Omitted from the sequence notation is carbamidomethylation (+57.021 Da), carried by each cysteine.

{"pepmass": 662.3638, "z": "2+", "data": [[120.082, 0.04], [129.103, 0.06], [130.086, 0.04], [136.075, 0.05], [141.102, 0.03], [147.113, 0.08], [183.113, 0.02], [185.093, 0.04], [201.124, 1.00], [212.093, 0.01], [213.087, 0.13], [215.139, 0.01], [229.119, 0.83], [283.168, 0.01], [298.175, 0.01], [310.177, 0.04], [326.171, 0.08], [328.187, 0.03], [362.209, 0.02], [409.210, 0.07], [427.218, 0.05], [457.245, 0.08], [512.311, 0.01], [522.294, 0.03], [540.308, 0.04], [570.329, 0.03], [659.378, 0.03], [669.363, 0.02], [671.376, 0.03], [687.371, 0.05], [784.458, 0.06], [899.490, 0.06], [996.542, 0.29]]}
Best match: DLVPDLTLFYK 0.99
Modified residues: none | Elemental formula: C64H98N12O18 | Cleavages seen: 9 of 10 | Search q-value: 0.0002 | From protein: Succinate dehydrogenase [ubiquinone] iron-sulfur subunit, mitochondrial (SMACR_00236, A0A8S9A4C7) | Residues: 149-159 | Organism: Sordaria macrospora | Residues whose order the peaks leave open: D1-L2
What each peak is: imm F = 120.082, y(1)-H2O = 129.103, y(1)-NH3 = 130.086, imm Y = 136.075, y(1) = 147.113, internal-PD-CO = 185.093, a(2) = 201.124, internal-PD = 213.087, internal-LT = 215.139, b(2) = 229.119, y(2) = 310.177, internal-PDL = 326.171, b(3) = 328.187, internal-TLF = 362.209, internal-PDLT = 427.218, y(3) = 457.245, y(4) = 570.329, y(5) = 671.376, internal-PDLTLF = 687.371, y(6) = 784.458, y(7) = 899.490, y(8) = 996.542

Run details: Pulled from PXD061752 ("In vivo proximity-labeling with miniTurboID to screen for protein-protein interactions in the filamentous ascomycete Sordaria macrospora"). The sample comes from Sordaria macrospora. The protease here was trypsin. For these measurements the instrument was Q Exactive HF. Where isotope peaks gave a fragment's charge, it was converted to its singly charged m/z.